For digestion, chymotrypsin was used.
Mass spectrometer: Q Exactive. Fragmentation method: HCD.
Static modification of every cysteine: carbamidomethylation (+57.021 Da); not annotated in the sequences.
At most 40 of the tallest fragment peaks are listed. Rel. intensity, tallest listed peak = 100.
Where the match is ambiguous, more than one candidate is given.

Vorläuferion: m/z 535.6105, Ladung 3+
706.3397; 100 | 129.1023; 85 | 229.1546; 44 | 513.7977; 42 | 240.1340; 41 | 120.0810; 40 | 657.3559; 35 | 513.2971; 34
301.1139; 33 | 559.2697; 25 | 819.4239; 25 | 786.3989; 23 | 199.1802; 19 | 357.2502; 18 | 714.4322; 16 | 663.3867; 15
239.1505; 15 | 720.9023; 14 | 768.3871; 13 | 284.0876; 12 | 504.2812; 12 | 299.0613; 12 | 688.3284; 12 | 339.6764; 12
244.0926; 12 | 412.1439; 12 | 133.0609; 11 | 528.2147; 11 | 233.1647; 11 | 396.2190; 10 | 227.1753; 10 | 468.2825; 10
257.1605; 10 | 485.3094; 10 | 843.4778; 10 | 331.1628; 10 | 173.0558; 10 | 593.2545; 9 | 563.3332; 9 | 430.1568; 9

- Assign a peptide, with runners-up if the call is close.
    SDKLDFLEGDQKPL, probability 99%

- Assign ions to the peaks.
  F immonium at 120.08, GD internal at 173.06, y2 at 229.15, DQ internal at 244.09, QK internal at 257.16, GDQ internal at 301.11, b3 at 331.16, y3 at 357.25, EGDQ internal at 430.16, y4-NH3 at 468.28, y4 at 485.31, KLDF internal at 504.28, b5 at 559.27, y6 at 657.36, b6-H2O at 688.33, b6 at 706.34, y7-H2O at 768.39, y7 at 786.40, b7 at 819.42

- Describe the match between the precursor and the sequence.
  The calculated m/z comes out at 535.6104, for an error of +0.2 ppm.